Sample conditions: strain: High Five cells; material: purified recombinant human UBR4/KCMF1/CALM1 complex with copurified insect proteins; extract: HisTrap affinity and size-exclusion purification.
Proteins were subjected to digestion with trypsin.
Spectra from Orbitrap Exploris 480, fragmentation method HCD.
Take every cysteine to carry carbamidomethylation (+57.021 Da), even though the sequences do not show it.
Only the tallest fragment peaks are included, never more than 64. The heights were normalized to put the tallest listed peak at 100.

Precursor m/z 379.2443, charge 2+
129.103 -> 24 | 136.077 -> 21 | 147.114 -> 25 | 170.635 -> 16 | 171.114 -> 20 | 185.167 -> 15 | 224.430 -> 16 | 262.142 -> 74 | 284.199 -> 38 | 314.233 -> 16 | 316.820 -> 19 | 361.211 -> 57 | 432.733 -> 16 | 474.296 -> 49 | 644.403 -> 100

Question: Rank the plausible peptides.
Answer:
1) LGIIVDK [99%]

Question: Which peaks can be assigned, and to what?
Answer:
* 147.114 = y1
* 262.142 = y2
* 361.211 = y3
* 474.296 = y4
* 644.403 = y6
* 171.114 = b2
* 284.199 = b3
* 129.103 = y1-H2O